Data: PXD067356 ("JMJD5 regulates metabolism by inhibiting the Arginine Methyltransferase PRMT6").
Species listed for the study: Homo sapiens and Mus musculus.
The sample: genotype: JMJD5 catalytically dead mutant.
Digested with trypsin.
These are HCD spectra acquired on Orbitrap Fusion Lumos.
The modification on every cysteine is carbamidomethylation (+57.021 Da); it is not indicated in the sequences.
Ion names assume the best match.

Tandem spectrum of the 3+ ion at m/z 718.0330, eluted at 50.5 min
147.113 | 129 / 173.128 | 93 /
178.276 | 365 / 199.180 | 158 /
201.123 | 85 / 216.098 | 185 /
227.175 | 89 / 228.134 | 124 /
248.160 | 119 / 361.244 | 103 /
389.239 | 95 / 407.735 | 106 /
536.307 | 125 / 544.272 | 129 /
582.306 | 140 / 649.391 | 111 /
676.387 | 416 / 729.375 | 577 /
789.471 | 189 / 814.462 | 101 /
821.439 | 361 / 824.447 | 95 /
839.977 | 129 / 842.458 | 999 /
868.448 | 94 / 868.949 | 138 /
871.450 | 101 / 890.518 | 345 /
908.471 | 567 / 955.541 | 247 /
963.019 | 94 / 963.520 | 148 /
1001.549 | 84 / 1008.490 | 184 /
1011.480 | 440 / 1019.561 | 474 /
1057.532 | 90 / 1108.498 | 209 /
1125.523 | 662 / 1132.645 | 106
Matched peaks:
- 147.113: y1 +K
- 248.160: y2 +T
- 361.244: y3 +L
- 676.387: y6 +SEV
- 789.471: y7 +L
- 890.518: y8 +T
- 1019.561: y9 +E
- 1132.645: y10 +L
- 216.098: b2 +NT
- 544.272: b5 +SQL
- 1001.549: y9-H2O
Potential peptides:
- NTSQLTQCSLETLSEVLTK - very high, 99%
PTMs: only the fixed ones; Chemical formula: C89H154N24O35S; Calculated monoisotopic mass: 2151.0729 Da; Matched intensity: 25%; Bonds covered: 10 of 18; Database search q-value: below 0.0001; Taxon: Homo sapiens; Order taken from the database: N1-T2, S3-L5, T6-S9, S14-V16